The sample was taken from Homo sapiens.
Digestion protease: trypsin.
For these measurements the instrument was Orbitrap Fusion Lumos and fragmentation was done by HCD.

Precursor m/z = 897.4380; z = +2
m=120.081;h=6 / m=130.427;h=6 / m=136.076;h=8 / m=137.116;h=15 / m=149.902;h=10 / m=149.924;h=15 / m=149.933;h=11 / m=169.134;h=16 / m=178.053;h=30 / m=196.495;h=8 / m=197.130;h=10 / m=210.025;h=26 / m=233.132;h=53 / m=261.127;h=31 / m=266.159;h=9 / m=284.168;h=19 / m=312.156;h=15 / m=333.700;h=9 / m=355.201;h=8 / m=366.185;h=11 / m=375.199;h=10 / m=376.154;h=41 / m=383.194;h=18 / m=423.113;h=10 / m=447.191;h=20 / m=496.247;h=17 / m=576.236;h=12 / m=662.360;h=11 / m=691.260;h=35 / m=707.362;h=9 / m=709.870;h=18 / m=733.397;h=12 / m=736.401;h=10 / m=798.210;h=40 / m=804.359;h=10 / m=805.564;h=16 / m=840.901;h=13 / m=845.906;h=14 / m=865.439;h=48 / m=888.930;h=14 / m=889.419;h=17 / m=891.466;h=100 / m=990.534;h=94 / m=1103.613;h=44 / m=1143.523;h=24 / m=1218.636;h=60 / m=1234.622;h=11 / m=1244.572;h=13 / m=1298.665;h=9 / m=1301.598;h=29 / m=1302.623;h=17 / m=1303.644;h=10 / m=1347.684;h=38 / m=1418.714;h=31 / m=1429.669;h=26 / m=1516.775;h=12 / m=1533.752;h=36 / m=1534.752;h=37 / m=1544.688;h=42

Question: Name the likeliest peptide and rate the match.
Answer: M[Oxidation]LDAEDIVGTAR[Label:13C(6)15N(4)]PDEK[Label:13C(6)15N(2)]
ID confidence: 0.99

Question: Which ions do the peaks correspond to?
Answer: 137.116 = y1-H2O; 197.130 = b2-CH4SO; 233.132 = a2; 261.127 = b2; 266.159 = y2-H2O; 284.168 = y2; 312.156 = b3-CH4SO; 376.154 = b3; 383.194 = b4-CH4SO; 447.191 = b4; 496.247 = y4; 576.236 = b5; 662.360 = y5; 691.260 = b6; 709.870 = y13²⁺; 733.397 = y6; 865.439 = precursor-CH4SO²⁺; 888.930 = precursor-NH3²⁺; 891.466 = y8; 990.534 = y9; 1103.613 = y10; 1218.636 = y11; 1347.684 = y12; 1418.714 = y13; 1533.752 = y14; 1534.752 = y14 M+1

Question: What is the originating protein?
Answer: Alpha-actinin-1 (ACTN1, P12814), residues 221 to 236.

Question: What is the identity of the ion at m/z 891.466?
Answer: m/z 891.466 = y8; the last 8 residues (GTARPDEK), charge 1+.

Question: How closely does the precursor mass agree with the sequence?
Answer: The calculated value is m/z 897.4389, and the resulting error is -1.0 ppm.